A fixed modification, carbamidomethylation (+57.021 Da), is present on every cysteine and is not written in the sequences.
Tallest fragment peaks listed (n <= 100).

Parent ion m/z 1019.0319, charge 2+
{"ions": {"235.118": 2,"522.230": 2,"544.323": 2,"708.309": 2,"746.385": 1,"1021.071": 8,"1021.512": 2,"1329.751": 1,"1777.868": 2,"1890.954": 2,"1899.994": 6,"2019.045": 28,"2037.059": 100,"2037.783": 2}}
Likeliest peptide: HPASEWPFLIISDHFLK, 0.90
Modified residues: none; Theoretical neutral mass: 2036.0520 Da; Bonds covered: 8 of 16; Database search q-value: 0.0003; Source protein: Ataxin-10 (Atxn10, P28658); Species: Mus musculus; Neutral mass: 2036.049 Da
Ions assigned: {"544.323": "y4", "746.385": "y6", "1329.751": "y11", "1899.994": "y16", "235.118": "b2", "522.230": "b5", "708.309": "b6", "1777.868": "b15", "1890.954": "b16", "2037.059": "precursor"}

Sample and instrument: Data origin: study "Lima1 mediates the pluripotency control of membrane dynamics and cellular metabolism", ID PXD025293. Sample species: Mus musculus. Experimental condition: treatment: proximity-dependent biotinylation of Lima1 interactors; extract: anti-biotin antibody enrichment of biotinylated peptides. Proteins were proteolysed with trypsin. Which instrument? timsTOF Pro. The peak lists were processed by MaxQuant, which moves fragments of known charge to their 1+ m/z.